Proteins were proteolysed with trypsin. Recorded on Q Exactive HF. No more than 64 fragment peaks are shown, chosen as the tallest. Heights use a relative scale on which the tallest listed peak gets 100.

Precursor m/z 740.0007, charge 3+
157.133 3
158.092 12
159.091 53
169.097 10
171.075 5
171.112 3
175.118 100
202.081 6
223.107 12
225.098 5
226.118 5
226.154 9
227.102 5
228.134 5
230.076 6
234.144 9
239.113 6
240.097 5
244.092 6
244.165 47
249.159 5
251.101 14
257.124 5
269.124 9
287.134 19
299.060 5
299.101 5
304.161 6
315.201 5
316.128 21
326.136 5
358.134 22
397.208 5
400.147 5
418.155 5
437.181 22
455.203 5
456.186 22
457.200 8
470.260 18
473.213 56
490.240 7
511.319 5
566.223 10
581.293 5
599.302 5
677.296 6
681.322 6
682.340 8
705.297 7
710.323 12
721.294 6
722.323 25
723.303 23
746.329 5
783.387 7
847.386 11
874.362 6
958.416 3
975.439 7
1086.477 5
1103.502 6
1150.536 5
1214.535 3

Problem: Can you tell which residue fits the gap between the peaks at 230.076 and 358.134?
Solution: The separation is 128.058, consistent with glutamine (Q) at residue mass 128.059.

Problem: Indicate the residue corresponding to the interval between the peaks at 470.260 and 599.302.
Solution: For a gap of 129.042, the match is glutamate (E), with residue mass 129.043.

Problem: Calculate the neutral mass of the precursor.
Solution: In daltons, 2216.980, from (m/z − 1.00728) × 3.

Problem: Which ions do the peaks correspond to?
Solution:
ion	m/z
y2	244.165
y4	470.260
y5	599.302
y6	746.329
y7	847.386
y8	975.439
y9	1103.502
b2	230.076
b3	358.134
b4	457.200
b9	874.362
y2-18	226.154
y5-18	581.293
y6-64	682.340
y7-64	783.387
y8-17	958.416
y9-17	1086.477
y10-17	1214.535
a2	202.081

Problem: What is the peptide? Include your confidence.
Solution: NDQVSGSDAIQQQTM[+15.9949]EPEPK
ID confidence: 99%
Alternative assignments: n/a

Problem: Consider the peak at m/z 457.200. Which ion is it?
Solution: m/z 457.200 represents b4, namely the first 4 residues (NDQV), charge 1+.